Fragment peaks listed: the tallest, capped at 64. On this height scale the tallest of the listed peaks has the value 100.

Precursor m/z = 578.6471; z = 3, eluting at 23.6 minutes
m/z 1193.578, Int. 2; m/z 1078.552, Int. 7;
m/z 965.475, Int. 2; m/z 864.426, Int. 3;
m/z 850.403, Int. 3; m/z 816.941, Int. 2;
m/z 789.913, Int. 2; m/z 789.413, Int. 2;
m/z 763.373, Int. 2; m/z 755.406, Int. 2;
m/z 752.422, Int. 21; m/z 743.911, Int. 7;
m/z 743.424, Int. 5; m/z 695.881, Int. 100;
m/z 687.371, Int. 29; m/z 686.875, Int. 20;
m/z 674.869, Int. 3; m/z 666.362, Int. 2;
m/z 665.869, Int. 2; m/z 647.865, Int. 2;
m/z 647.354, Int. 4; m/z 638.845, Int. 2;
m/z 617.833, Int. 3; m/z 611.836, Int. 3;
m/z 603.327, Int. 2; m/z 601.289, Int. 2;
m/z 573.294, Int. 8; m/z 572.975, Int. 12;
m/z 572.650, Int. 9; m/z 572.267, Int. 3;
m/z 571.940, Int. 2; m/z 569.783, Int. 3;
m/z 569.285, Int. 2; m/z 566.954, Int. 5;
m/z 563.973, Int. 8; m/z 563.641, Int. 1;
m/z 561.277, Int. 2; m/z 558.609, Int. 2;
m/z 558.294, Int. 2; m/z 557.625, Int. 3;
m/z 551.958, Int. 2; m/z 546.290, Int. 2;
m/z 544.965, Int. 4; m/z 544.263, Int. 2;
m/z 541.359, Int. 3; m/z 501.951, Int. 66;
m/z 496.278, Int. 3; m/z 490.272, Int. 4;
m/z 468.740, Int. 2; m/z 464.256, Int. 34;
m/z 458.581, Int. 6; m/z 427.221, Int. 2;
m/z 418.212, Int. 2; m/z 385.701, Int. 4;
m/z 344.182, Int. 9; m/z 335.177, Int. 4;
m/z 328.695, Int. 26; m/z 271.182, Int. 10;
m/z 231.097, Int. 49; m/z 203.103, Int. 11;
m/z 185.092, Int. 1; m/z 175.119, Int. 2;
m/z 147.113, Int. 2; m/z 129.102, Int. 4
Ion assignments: 175.119 = y_1, 541.359 = y_4, 271.182 = y_4(2+), 328.695 = y_5(2+), 490.272 = y_8(2+), 611.836 = y_10(2+), 647.354 = y_11(2+), 695.881 = y_12(2+), 464.256 = y_12(3+), 752.422 = y_13(2+), 501.951 = y_13(3+), 816.941 = y_14(2+), 544.965 = y_14(3+), 231.097 = b_2, 344.182 = b_3, 755.406 = b_7, 1078.552 = b_10, 1193.578 = b_11, 603.327 = y_10-NH3(2+), 638.845 = y_11-NH3(2+), 686.875 = y_12-H2O(2+), 687.371 = y_12-NH3(2+), 743.424 = y_13-H2O(2+), 743.911 = y_13-NH3(2+), 203.103 = a_2, 572.650 = precursor-H2O(3+), 572.975 = precursor-NH3(3+)
Match: TELPASRPPEDRLPR (secure, 99%)
Precursor mass error: -1.5 ppm
Bonds covered: 9 of 14
Measured neutral mass: 1732.919 Da

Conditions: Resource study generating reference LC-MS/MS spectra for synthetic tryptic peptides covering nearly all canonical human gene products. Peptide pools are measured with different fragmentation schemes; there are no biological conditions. Sample details: run type: standard. These are HCD spectra. The peptides are synthetic standards.